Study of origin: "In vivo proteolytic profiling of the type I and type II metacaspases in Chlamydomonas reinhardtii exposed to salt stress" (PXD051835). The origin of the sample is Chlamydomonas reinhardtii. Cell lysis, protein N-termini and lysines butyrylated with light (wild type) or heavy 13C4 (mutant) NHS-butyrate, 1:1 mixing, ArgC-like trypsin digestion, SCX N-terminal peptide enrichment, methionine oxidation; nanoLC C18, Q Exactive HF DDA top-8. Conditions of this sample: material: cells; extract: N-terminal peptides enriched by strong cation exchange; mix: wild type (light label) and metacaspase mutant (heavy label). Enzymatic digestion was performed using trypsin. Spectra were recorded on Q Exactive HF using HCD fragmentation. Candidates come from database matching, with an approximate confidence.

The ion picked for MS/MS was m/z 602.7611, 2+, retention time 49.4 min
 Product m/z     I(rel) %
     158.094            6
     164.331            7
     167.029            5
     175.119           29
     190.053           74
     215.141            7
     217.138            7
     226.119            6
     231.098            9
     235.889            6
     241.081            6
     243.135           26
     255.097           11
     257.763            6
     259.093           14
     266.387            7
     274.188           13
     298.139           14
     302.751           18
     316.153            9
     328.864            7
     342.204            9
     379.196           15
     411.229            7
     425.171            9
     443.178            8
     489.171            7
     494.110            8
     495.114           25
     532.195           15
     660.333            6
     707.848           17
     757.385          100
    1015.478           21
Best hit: (+42.01)-M(+15.99)EEPGAEEVR
P(correct): 0.98
Lower-ranked matches: none close
PTMs: acetylation on the N-terminus and oxidation on M1 | Elemental formula: C48H77N13O21S | Theoretical neutral mass: 1203.5078 Da | Explained intensity: 58% | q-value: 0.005 | Precursor neutral mass: 1203.508 Da
Ion assignments: 158.094 y1-NH3 | 175.119 y1 | 190.053 b1 | 226.119 int(PGA) | 231.098 int(EE-CO) | 241.081 int(EE-H2O) | 255.097 b2-CH4SO | 259.093 int(EE) | 274.188 y2 | 379.196 y7++ | 660.333 y6 | 757.385 y7 | 1015.478 y9